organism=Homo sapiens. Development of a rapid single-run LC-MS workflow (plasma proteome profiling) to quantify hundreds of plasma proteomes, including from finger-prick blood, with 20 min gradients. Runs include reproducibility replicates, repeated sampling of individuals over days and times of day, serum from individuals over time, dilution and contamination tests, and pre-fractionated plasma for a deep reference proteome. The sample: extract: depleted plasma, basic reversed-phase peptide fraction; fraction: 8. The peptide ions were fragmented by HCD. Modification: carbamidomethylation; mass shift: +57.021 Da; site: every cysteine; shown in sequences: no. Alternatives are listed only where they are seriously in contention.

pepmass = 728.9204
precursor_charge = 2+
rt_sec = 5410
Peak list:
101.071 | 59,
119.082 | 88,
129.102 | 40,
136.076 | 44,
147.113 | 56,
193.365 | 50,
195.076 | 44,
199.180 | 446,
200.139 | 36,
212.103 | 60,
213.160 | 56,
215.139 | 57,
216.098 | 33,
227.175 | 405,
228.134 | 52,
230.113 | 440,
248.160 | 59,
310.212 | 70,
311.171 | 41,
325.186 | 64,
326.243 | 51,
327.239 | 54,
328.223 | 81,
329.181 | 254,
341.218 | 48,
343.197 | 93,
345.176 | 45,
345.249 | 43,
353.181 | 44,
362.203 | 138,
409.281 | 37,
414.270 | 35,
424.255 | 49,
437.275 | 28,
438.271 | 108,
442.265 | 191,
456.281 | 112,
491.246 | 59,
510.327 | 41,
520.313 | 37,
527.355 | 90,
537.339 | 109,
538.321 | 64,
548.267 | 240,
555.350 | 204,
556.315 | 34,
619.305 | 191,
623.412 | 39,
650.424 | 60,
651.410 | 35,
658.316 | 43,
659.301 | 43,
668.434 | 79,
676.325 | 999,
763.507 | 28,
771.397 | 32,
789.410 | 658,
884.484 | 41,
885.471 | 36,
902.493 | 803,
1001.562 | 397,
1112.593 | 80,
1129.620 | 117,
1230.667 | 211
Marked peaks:
y1 147.113
y2 248.160
y3 362.203
y4 491.246
y5 548.267
y6 619.305
y7 676.325
y8 789.410
y9 902.493
y10 1001.562
y11 1129.620
y12 1230.667
b2 227.175
b3 328.223
b4 456.281
b5 555.350
b6 668.434
y1-H2O 129.102
y3-NH3 345.176
y7-H2O 658.316
y7-NH3 659.301
y8-H2O 771.397
y9-H2O 884.484
y9-NH3 885.471
y11-NH3 1112.593
b3-H2O 310.212
b4-H2O 438.271
b5-H2O 537.339
b5-NH3 538.321
b6-H2O 650.424
b6-NH3 651.410
b7-H2O 763.507
a2 199.180
a5 527.355
internal QV-CO 200.139
internal TQ-H2O 212.103
internal VL 213.160
internal LT 215.139
internal NT 216.098
internal QV 228.134
internal TQ 230.113
internal TQV-H2O 311.171
internal LTQ-H2O 325.186
internal VLL 326.243
internal TQV 329.181
internal QVL 341.218
internal LTQ 343.197
internal LTQV 442.265
imm Q 101.071
Rank 1: LLTQVLLGAGENTK (99%)
Mods: none
Molecular formula: C64H113N17O21
Theoretical neutral mass: 1455.8297 Da
Error: -2.4 ppm
Source protein: Plasma protease C1 inhibitor (SERPING1, P05155)
Taxon: Homo sapiens
Measured neutral mass: 1455.826 Da
Residues the ladder does not order: none